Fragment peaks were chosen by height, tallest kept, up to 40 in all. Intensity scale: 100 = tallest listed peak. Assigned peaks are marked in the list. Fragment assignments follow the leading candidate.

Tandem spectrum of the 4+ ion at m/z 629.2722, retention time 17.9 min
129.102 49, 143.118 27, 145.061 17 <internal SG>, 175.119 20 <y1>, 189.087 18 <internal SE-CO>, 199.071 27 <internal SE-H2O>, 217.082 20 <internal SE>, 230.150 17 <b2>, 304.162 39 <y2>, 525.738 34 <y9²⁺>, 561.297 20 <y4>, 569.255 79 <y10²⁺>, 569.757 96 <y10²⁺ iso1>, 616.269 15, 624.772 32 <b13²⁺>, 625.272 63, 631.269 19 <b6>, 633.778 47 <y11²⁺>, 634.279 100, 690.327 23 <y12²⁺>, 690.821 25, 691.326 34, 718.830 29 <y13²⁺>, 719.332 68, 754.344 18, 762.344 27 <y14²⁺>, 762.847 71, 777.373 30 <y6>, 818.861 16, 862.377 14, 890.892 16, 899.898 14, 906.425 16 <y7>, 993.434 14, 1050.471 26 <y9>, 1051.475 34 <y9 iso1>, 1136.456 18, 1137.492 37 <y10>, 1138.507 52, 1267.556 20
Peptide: TKDGNDSGSESGLESGSESEKEER (near certain)
Formula: C96H156N30O49
Monoisotopic mass: 2513.0637 Da
Explained intensity: 53%
Backbone bonds with an ion: 13 of 23
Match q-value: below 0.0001
Neutral mass: 2513.060 Da

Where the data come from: The sample derives from Arabidopsis thaliana. Experimental condition: genotype: DCS1 overexpression (YFP tag); treatment: immunoprecipitation bait DCS1 (YFP tag). Protease: trypsin. Fragment spectra were generated by HCD and measured on Orbitrap Fusion.